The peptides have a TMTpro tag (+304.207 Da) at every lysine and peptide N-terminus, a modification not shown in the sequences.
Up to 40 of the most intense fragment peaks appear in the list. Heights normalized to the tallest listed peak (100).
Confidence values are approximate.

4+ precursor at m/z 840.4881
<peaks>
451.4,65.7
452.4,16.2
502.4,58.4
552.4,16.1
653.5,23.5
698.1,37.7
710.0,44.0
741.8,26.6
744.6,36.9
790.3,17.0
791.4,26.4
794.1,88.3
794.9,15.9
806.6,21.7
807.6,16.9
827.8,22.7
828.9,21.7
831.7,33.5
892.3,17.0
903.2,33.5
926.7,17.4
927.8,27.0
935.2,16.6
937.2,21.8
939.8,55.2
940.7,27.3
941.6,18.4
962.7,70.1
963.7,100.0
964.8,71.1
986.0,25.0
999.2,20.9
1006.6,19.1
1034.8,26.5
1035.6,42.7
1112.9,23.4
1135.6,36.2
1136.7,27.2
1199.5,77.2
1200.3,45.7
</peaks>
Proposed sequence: MGTLVSLEPSSVASDVSKPVLTTK
ID confidence: secure, 99%
Mods: only the fixed ones
Elemental formula: C130[13C]21H259N29[15N]6O46S
Calculated monoisotopic mass: 3357.9251 Da
Precursor mass error: -0.5 ppm
Share of listed intensity explained: 47%
Cleavages seen: 13 of 23
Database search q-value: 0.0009
Taxon: Homo sapiens
Residues the ladder does not order: M1-V5, S6-L7, S10-V12, S14-D15, P19-L21
What each peak is: 451.4 (y(1)) | 452.4 (y(1) iso1) | 552.4 (y(2)) | 653.5 (y(3)) | 698.1 (y(7)++) | 710.0 (y(15)+++) | 741.8 (y(8)++) | 744.6 (b(12)-H2O++) | 791.4 (y(9)++) | 806.6 (b(5)) | 892.3 (y(11)++) | 927.8 (y(12)++) | 939.8 (b(16)++) | 962.7 (y(6)) | 1006.6 (b(7)) | 1112.9 (y(16)++) | 1135.6 (b(8)) | 1136.7 (b(8) iso1) | 1199.5 (b(18)++)

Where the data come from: In terms of species, the sample is from Homo sapiens. Recorded for this sample: strain: HEK293T; material: cultured cells; extract: AHA-labelled newly synthesized proteins, streptavidin enrichment. enzyme=trypsin. Fragmentation was carried out by CID, with Orbitrap Fusion Lumos as the instrument. Fragment m/z values are accurate only to about 0.5.